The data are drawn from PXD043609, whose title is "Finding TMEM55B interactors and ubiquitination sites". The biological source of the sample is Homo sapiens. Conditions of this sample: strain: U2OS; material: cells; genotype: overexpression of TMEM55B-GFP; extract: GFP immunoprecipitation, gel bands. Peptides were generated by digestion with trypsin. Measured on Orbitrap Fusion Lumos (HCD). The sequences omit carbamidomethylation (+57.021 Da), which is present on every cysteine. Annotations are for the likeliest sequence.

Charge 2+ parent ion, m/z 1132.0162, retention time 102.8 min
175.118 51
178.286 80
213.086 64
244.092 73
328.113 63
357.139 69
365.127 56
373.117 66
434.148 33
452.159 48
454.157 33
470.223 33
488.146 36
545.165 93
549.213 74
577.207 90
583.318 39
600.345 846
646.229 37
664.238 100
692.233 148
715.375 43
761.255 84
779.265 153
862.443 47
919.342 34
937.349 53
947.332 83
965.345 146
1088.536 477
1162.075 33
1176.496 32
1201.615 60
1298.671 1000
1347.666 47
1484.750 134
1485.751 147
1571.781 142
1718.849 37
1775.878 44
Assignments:
175.118	y1
213.086	b2
328.113	b3
365.127	internal CGF
373.117	internal PDC
452.159	internal CGFS
488.146	b4
545.165	b5
577.207	internal PDCGF
583.318	y5-NH3
600.345	y5
664.238	a6
692.233	b6
715.375	y6
761.255	b7-H2O
779.265	b7
862.443	y7
937.349	a8
947.332	b8-H2O
965.345	b8
1088.536	y9
1201.615	y10
1298.671	y11
1484.750	y12
1485.751	y12 M+1
1571.781	y13
1718.849	y14
1775.878	y15
Call: DPDCGFSWPLPEFDPSQIR
Confidence in the match: fairly high, 90%
Modified residues: only the fixed ones; Precursor mass error: +5.6 ppm; Bond coverage: 13 of 18; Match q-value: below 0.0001; Source protein: Folliculin-interacting protein 1 (FNIP1, Q8TF40)